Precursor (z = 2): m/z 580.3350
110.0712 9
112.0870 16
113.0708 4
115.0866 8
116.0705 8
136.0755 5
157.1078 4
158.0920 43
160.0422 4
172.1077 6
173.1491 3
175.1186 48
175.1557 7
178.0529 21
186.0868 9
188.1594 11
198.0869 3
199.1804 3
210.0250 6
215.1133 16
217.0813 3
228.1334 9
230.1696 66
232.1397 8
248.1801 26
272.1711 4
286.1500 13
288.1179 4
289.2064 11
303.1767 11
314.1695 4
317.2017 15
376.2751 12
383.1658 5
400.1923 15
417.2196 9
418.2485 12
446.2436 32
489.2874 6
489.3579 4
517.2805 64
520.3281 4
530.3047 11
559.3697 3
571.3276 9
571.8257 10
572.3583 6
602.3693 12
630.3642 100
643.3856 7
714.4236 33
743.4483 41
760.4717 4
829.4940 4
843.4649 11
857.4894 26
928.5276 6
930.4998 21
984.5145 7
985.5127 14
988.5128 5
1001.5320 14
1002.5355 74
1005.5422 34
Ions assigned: imm R-NH3 at 112.0870, y1-H2O at 157.1078, y1-NH3 at 158.0920, y1 at 175.1186, int. NA at 186.0868, y2-NH3 at 215.1133, int. LN at 228.1334, intact tag at 230.1696, y2 at 232.1397, y3-NH3 at 286.1500, a1 at 289.2064, y3 at 303.1767, int. EAL at 314.1695, b1 at 317.2017, y4-NH3 at 400.1923, y4 at 417.2196, a2 at 418.2485, b2 at 446.2436, a3 at 489.2874, b3 at 517.2805, y5 at 530.3047, precursor-H2O^2+ at 571.3276, precursor-NH3^2+ at 571.8257, a4 at 602.3693, b4 at 630.3642, y6 at 643.3856, y7 at 714.4236, b5 at 743.4483, a6 at 829.4940, y8 at 843.4649, b6 at 857.4894, b7 at 928.5276
Peptide: (tmt)-SEALLNAGR
Certainty: 0.99
Modifications: a TMT 6/10/11-plex tag on the N-terminus; Mass error: -0.5 ppm; Explained intensity: 67%; Backbone bonds with an ion: 8 of 8; Residues whose order the peaks leave open: none

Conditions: The peptides result from digestion with trypsin.